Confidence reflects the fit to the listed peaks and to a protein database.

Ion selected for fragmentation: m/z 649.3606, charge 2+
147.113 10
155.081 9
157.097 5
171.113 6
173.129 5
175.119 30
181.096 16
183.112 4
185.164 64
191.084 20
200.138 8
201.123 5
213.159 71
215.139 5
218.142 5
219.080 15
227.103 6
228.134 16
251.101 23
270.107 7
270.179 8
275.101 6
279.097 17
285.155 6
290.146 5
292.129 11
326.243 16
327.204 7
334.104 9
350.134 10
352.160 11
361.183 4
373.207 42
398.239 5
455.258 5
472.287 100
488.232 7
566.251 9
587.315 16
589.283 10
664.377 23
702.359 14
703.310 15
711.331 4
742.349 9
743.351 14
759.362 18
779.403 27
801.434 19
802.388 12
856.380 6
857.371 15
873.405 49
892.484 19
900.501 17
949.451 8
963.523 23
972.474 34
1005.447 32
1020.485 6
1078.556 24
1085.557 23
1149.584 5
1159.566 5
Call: LVIVNGDDPLSR - near certain, 99%
Modifications: none
Chemical formula: C56H96N16O19
Calculated monoisotopic mass: 1296.7038 Da
Share of listed intensity explained: 43%
Protein's organism: Homo sapiens
Neutral mass: 1296.707 Da
Stretches of unproven order: L1-V2, G6-D7, P9-S11
Fragment ions:
147.113 10 unassigned
155.081 9 unassigned
157.097 5 unassigned
171.113 6 unassigned
173.129 5 int LS-CO
175.119 30 y1+
181.096 16 unassigned
183.112 4 int LS-H2O
185.164 64 a2+
191.084 20 unassigned
200.138 8 unassigned
201.123 5 int LS
213.159 71 b2+
215.139 5 unassigned
218.142 5 unassigned
219.080 15 unassigned
227.103 6 unassigned
228.134 16 unassigned
251.101 23 unassigned
270.107 7 unassigned
270.179 8 unassigned
275.101 6 unassigned
279.097 17 unassigned
285.155 6 unassigned
290.146 5 unassigned
292.129 11 unassigned
326.243 16 b3+
327.204 7 int IVN
334.104 9 unassigned
350.134 10 unassigned
352.160 11 unassigned
361.183 4 unassigned
373.207 42 unassigned
398.239 5 unassigned
455.258 5 y4-NH3+
472.287 100 y4+
488.232 7 unassigned
566.251 9 unassigned
587.315 16 y5+
589.283 10 unassigned
664.377 23 unassigned
702.359 14 unassigned
703.310 15 unassigned
711.331 4 unassigned
742.349 9 unassigned
743.351 14 unassigned
759.362 18 y7+
779.403 27 unassigned
801.434 19 unassigned
802.388 12 unassigned
856.380 6 y8-NH3+
857.371 15 unassigned
873.405 49 y8+
892.484 19 unassigned
900.501 17 unassigned
949.451 8 unassigned
963.523 23 unassigned
972.474 34 y9+
1005.447 32 unassigned
1020.485 6 unassigned
1078.556 24 unassigned
1085.557 23 y10+
1149.584 5 unassigned
1159.566 5 unassigned

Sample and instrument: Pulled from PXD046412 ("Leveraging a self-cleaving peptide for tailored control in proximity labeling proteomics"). Sample from Homo sapiens. Recorded for this sample: material: cells; extract: streptavidin pull-down of biotinylated proteins. The proteins underwent trypsin digestion. Acquisition was done on Q Exactive HF. Fragment peaks have been charge-reduced to 1+ wherever their charge could be determined.